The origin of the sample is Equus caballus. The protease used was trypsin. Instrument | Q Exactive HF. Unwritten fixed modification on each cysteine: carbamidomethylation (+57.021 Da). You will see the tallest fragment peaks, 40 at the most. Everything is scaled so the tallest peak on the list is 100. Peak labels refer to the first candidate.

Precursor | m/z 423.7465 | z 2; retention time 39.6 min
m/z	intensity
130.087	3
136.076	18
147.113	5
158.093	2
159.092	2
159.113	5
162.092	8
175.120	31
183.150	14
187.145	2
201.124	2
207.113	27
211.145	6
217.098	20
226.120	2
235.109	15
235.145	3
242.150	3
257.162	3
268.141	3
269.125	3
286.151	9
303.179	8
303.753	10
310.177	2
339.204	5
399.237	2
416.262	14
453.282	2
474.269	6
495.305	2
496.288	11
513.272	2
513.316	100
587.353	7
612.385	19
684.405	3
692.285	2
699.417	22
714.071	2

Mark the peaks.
[(175.120, "y1+ +R"), (303.179, "y2+ +Q"), (416.262, "y3+ +L"), (513.316, "y4+ +P"), (257.162, "y4++"), (612.385, "y5+ +V"), (699.417, "y6+ +S"), (235.109, "b2+ +FS"), (158.093, "y1-NH3+"), (286.151, "y2-NH3+"), (399.237, "y3-NH3+"), (495.305, "y4-H2O+"), (496.288, "y4-NH3+"), (217.098, "b2-H2O+"), (207.113, "a2+"), (183.150, "int(PL-CO)"), (211.145, "int(PL)"), (242.150, "int(LQ)"), (339.204, "int(PLQ)")]

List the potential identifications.
FSVPLQR
Assignment confidence: 99%

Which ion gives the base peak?
The ion y4+ accounts for m/z 513.316: the last 4 residues (PLQR), charge 1+.